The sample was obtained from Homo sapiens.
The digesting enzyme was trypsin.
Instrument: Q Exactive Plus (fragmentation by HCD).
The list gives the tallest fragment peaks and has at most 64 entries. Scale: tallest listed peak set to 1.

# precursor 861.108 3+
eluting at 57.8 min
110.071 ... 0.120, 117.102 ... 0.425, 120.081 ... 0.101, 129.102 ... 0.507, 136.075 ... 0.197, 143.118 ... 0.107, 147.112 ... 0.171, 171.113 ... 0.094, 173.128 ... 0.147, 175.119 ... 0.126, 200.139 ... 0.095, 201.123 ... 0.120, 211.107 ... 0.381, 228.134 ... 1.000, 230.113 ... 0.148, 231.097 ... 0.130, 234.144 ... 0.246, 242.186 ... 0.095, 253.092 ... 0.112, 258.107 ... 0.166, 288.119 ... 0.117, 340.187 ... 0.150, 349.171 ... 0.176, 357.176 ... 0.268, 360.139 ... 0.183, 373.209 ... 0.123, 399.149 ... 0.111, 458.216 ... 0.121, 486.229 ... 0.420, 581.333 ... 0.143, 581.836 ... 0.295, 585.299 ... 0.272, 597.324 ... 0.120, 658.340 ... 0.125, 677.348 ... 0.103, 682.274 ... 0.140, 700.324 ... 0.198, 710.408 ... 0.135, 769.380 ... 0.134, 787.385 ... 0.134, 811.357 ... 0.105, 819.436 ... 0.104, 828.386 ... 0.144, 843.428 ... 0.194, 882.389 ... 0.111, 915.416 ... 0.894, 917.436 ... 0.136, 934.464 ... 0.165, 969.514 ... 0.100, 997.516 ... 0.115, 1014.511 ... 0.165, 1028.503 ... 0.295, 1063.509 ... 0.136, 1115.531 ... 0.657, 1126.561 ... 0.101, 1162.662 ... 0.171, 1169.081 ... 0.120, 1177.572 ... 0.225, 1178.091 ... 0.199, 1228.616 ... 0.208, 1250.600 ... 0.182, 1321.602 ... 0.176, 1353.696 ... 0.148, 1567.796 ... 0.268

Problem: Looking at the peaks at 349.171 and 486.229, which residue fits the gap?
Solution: Spacing 137.058 -> histidine (H), residue mass 137.059.

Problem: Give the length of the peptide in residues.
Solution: 23 amino acid residues.

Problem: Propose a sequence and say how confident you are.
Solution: VQETGEIKEPLEISISQDVHDSK
P(correct): 0.99

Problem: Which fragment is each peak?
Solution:
m/z 110.071: imm(H)
m/z 129.102: y1-H2O
m/z 147.112: y1
m/z 173.128: IS-CO internal
m/z 200.139: a2
m/z 201.123: IS internal
m/z 211.107: b2-NH3
m/z 228.134: b2
m/z 230.113: QE-CO internal
m/z 231.097: ET internal
m/z 234.144: y2
m/z 242.186: IK internal
m/z 253.092: HD internal
m/z 258.107: QE internal
m/z 288.119: ETG internal
m/z 340.187: EPL internal
m/z 349.171: y3
m/z 357.176: b3
m/z 486.229: y4
m/z 585.299: y5
m/z 677.348: b12^2+
m/z 700.324: y6
m/z 811.357: y7-NH3
m/z 828.386: y7
m/z 915.416: y8
m/z 969.514: y17^2+
m/z 1014.511: b9
m/z 1028.503: y9
m/z 1115.531: y10
m/z 1169.081: y21-NH3^2+
m/z 1228.616: y11
m/z 1353.696: b12
m/z 1567.796: y14

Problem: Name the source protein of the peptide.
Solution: Intermembrane lipid transfer protein VPS13C (VPS13C, Q709C8), residues 1385 to 1407.

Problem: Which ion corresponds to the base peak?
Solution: The m/z 228.134 peak is b2, meaning the first 2 residues (VQ), charge 1+.